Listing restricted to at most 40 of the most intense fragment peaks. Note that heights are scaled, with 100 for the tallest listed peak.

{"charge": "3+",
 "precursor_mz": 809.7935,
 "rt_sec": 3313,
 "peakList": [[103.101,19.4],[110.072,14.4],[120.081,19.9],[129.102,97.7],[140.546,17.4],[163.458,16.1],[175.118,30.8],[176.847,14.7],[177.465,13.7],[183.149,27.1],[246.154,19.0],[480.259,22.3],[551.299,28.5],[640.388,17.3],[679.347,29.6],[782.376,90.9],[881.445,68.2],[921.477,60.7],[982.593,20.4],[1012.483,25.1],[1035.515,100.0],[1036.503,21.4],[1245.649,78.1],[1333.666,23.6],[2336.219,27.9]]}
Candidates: {"KIIAKGEELLSPLNLEQAAYAR": "probable, 90%"}
Modified residues: none; Share of listed intensity explained: 45%; Bonds covered: 10 of 21; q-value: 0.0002; Order taken from the database: K1-L9, L10-S11, L15-E16, A19-Y20
Fragment ions: 1035.515 (y9); 1245.649 (y11); 921.477 (y8); 175.118 (y1); 679.347 (y6); 551.299 (y5); 480.259 (y4); 982.593 (b9); 246.154 (y2); 640.388 (b12++)

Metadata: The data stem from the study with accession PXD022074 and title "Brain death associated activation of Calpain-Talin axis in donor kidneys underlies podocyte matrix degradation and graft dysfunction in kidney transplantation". Species: Homo sapiens. Sample details: run type: fraction series; material: kidney cortex biopsy, pooled; fraction: gel slice 07. The protein sample was treated with trypsin for digestion. Which instrument? Q Exactive HF.